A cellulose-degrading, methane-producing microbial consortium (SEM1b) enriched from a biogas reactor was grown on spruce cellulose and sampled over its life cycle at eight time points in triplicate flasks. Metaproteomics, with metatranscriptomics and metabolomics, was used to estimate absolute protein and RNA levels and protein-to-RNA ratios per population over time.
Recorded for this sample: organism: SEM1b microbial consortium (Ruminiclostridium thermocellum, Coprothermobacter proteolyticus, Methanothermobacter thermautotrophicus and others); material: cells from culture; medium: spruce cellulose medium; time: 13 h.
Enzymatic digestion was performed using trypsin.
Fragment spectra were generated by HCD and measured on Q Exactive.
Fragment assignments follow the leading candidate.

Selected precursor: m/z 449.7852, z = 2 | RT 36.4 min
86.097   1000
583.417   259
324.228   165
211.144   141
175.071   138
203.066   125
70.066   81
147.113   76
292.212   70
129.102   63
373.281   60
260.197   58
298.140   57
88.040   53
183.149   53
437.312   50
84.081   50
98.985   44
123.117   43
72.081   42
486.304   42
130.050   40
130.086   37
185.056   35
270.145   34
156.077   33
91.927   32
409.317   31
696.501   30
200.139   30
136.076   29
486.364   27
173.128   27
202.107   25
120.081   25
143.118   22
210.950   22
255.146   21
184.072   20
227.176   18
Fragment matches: {"immonium P": 70.066, "immonium K-NH3": 84.081, "immonium L/I": 86.097, "a1": 88.040, "y1-H2O": 129.102, "y1-NH3": 130.086, "y1": 147.113, "a2": 175.071, "internal LP-CO": 183.149, "b2-H2O": 185.056, "b2": 203.066, "internal LP": 211.144, "internal LL": 227.176, "y2": 260.197, "y5^2": 292.212, "b3-H2O": 298.140, "internal LPL": 324.228, "y3": 373.281, "internal LPLL": 437.312, "y4": 486.364, "y5": 583.417, "y6": 696.501}
Best match: DSLPLLLK, almost certain
Mods: none
Explained intensity: 83%
Cleavages seen: 6 of 7
Source protein: Uncharacterized protein (COPRO5265_0403, B5Y7M3)
Organism: Coprothermobacter proteolyticus
Residues the ladder does not order: D1-S2